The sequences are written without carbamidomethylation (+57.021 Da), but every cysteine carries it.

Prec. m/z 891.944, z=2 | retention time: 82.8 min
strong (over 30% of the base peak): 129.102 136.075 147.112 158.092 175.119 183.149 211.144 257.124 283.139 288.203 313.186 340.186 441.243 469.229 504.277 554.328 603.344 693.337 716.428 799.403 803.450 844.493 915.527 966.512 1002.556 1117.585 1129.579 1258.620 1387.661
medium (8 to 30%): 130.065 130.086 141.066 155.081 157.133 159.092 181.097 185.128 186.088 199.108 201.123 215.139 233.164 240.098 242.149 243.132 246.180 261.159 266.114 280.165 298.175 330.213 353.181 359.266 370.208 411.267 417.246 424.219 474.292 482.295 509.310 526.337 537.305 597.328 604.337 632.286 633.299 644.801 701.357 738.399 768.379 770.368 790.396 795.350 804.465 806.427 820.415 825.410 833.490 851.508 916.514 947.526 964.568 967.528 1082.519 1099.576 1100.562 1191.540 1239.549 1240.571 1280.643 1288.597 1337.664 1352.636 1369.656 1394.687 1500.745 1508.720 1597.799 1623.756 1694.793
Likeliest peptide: NAPLEEYYSLEDLVK, probability 0.99
Modified residues: none | Calculated mass: 1781.8723 Da | Source protein: Putative alpha-L-fucosidase (100121222, A0A7M7LJH5) | Residues: 321-335 | Organism: Nasonia vitripennis | Measured neutral mass: 1781.873 Da | Residues whose order the peaks leave open: N1-A2, S9-E11
Peak assignments: {"1387.661": "y(11)", "799.403": "y(13)^2", "340.186": "internal-PLE", "966.512": "y(8)", "803.450": "y(7)", "1129.579": "y(9)", "136.075": "Imm-Y", "129.102": "y(1)-H2O", "1258.620": "y(10)", "158.092": "a(2)", "469.229": "internal-PLEE", "283.139": "b(3)", "147.112": "y(1)", "1597.799": "y(13)", "1500.745": "y(12)", "186.088": "b(2)", "474.292": "y(4)", "130.086": "y(1)-NH3", "246.180": "y(2)", "790.396": "y(13)-H2O^2", "359.266": "y(3)", "1369.656": "y(11)-H2O", "795.350": "internal-PLEEYY", "266.114": "b(3)-NH3"}

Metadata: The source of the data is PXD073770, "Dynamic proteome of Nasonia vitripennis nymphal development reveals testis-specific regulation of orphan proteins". Source species: Nasonia vitripennis. Digest: trypsin. Measured on Q Exactive HF.